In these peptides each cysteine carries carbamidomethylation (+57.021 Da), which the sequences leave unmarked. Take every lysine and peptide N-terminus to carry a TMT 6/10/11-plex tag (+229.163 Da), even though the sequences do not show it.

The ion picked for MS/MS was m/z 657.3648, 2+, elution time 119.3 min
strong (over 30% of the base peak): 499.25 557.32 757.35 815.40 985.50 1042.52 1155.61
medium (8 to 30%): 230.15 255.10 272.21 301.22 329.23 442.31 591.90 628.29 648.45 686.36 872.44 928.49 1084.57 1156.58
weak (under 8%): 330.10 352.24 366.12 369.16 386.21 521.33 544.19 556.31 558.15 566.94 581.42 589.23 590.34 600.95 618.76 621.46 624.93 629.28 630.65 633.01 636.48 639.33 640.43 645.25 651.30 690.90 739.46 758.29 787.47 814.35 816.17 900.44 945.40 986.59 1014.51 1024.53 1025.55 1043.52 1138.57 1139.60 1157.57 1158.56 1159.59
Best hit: VIDEELNPR
Confidence: almost certain, 99%
Modified residues: only the fixed ones | Elemental formula: C54[13C]4H97N14[15N]O19 | Bond coverage: 8 of 8 | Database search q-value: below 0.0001 | From protein: Extended synaptotagmin-1 (Esyt1, A6KSE8) | Taxon: Rattus norvegicus | Residues the ladder does not order: none
Fragment annotation: 255.10: y(2)-NH3, 272.21: y(2), 301.22: a(1), 329.23: b(1), 369.16: y(3)-NH3, 386.21: y(3), 442.31: b(2), 499.25: y(4), 557.32: b(3), 558.15: b(3) isotope, 628.29: y(5), 629.28: y(5) isotope, 648.45: precursor-H2O 2+, 686.36: b(4), 757.35: y(6), 758.29: y(6) isotope, 787.47: a(5), 815.40: b(5), 872.44: y(7), 928.49: b(6), 985.50: y(8), 986.59: y(8) isotope, 1014.51: a(7), 1024.53: b(7)-H2O, 1025.55: b(7)-NH3, 1042.52: b(7), 1043.52: b(7) isotope, 1139.60: b(8)

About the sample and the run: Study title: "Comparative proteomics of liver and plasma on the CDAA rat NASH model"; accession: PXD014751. Taxonomy: Rattus norvegicus. The sample: strain: Han Wistar (RjHan:WI); time: 12 weeks on diet; diet: CDAA and CSAA animals mixed in one TMT plex. Peptides were produced with trypsin as the protease. Acquisition details: instrument Orbitrap Fusion Lumos, fragmentation CID. Fragments were measured at unit resolution, so match them within 0.5 m/z.